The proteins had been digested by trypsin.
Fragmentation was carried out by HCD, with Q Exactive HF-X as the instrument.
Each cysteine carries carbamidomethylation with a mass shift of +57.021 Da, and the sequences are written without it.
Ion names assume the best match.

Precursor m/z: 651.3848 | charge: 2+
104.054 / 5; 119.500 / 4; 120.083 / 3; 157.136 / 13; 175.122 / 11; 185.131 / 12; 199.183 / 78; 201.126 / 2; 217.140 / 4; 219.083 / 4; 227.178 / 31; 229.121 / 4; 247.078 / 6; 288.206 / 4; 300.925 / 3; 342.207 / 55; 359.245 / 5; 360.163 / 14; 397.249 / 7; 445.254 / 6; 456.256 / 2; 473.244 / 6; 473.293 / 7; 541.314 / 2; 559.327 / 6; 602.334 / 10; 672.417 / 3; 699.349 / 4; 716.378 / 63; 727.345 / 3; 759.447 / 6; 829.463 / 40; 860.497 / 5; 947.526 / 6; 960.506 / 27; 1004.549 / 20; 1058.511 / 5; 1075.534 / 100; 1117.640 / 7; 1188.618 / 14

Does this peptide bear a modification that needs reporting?
None.

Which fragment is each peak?
| m/z | ion |
|---|---|
| 175.122 | y1 |
| 359.245 | y3 |
| 559.327 | y5 |
| 672.417 | y6 |
| 759.447 | y7 |
| 860.497 | y8 |
| 947.526 | y9 |
| 1004.549 | y10 |
| 1117.640 | y11 |
| 185.131 | b2 |
| 541.314 | y5-H2O |
| 157.136 | a2 |

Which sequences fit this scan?
1. AIIGSTSIAELAR, firm, 99%
Probable second peptide in the scan: ILDMINENALR/2 at m/z 651.36, with b2 227.178, y2 288.206, b3 342.207, y5 602.334, y6 716.378, y7 829.463, y8 960.506, y9 1075.534, y10 1188.618